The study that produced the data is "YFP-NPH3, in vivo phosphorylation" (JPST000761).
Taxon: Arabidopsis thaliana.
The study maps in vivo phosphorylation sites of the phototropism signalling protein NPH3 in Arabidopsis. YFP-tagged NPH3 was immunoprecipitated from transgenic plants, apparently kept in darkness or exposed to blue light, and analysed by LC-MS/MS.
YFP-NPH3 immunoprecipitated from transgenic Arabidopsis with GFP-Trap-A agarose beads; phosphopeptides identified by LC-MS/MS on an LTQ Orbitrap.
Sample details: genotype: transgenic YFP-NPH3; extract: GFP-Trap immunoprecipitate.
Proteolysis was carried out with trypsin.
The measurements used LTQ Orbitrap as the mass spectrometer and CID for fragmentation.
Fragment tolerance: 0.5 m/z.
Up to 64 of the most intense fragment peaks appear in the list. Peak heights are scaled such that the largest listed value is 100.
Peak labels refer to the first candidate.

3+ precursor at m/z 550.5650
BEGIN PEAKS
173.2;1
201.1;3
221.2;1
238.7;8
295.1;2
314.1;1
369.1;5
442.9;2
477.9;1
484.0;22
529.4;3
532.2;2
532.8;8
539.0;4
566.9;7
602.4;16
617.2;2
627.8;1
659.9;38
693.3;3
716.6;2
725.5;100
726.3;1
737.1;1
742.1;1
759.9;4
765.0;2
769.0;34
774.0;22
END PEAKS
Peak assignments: y_9^2+ = 566.9, y_10^2+ +A = 602.4, y_11^2+ +D = 659.9, y_12^2+ +M = 725.5, y_12^3+ = 484.0, y_13^2+ +S = 769.0, b_2 +LS = 201.1, y_4-17 = 529.4, y_13-18^2+ = 759.9
Interpretation: LSMDAC(+57.02)M(+15.99)HAAQNER
Chance of being right: 0.90
PTMs: carbamidomethylation on C6 and oxidation on M7; Monoisotopic mass: 1648.6756 Da; Error: -1.5 ppm; Matched intensity: 76%; Bonds covered: 5 of 13; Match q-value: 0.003; Order not shown by the fragments: C6-R14